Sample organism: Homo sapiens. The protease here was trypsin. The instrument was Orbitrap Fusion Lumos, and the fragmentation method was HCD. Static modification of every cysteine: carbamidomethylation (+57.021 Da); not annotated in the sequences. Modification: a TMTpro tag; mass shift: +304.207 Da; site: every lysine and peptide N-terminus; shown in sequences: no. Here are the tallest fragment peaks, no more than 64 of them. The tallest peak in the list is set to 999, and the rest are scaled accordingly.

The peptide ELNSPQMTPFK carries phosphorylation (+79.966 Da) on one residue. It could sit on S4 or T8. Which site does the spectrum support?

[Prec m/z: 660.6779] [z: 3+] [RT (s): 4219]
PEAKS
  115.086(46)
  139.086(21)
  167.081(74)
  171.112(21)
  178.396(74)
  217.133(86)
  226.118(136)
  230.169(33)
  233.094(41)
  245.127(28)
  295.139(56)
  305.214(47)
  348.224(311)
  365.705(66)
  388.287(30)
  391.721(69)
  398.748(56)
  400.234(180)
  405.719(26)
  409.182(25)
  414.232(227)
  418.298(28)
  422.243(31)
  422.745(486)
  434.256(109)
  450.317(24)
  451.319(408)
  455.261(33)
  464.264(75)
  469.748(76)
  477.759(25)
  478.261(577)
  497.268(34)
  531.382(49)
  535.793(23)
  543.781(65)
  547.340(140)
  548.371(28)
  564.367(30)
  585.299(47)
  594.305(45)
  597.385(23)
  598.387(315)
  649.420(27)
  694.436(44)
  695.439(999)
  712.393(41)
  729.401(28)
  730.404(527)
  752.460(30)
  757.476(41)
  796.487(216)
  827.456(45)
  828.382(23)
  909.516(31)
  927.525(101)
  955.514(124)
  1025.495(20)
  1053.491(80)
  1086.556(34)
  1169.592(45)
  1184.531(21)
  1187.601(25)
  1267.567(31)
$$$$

S4 carries the modification: ELNS[+79.9663]PQMTPFK. For y4 at 796.487, y5 at 927.525 and b6 at 1053.491, S4 gives a match and placement on T8 gives none.

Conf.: 99%
Assignments: 217.133 PF-CO internal | 226.118 PQ internal | 233.094 MT internal | 245.127 PF internal | 305.214 intact tag | 348.224 y3^2 | 398.748 y4^2 | 434.256 b1 | 451.319 y1 | 455.261 y5-H2O^2 | 464.264 y5^2 | 547.340 b2 | 598.387 y2 | 695.439 y3 | 730.404 b4-H3PO4 | 796.487 y4 | 827.456 b5-H3PO4 | 828.382 b4 | 909.516 y5-H2O | 927.525 y5 | 955.514 b6-H3PO4 | 1025.495 a6 | 1053.491 b6 | 1086.556 b7-H3PO4 | 1184.531 b7 | 1187.601 b8-H3PO4 | 1267.567 b8-H2O